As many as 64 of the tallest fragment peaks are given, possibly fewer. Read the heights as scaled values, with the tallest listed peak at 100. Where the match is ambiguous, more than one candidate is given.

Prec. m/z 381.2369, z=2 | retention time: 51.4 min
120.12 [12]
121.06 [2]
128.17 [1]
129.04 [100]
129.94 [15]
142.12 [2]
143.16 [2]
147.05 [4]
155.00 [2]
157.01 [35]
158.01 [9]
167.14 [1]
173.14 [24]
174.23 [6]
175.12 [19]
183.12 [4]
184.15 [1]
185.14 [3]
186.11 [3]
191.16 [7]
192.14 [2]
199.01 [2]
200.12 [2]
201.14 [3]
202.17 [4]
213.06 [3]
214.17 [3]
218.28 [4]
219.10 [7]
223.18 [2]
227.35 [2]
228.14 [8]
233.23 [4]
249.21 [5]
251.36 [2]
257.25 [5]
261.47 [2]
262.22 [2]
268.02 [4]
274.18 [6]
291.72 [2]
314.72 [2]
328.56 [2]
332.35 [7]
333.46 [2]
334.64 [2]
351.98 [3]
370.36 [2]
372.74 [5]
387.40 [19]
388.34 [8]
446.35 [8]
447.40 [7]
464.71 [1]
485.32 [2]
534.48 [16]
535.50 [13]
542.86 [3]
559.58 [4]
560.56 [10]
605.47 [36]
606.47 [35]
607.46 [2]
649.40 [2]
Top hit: GVAFLVR 0.95
Formula: C36H60N10O8
Calculated mass: 760.4596 Da
Error: -0.4 ppm
Matched intensity: 50%
Cleavages seen: 5 of 6
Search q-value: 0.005
Neutral mass: 760.459 Da
Order not fixed by the main ion series: G1-V2
Fragment matches: 120.12 [F immonium]; 129.04 [a2+]; 157.01 [b2+]; 175.12 [y1+]; 228.14 [b3+]; 257.25 [y2-NH3+]; 274.18 [y2+]; 387.40 [y3+]; 534.48 [y4+]; 605.47 [y5+]

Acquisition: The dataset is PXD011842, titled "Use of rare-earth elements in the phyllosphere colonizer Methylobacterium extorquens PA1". Origin (species): Methylorubrum extorquens PA1. Experimental condition: strain: PA1; material: bacterial cells. Proteins were proteolysed with trypsin. MS2 spectra: HCD, acquired on Orbitrap Fusion. Low-resolution MS/MS; allow 0.5 m/z on fragment masses.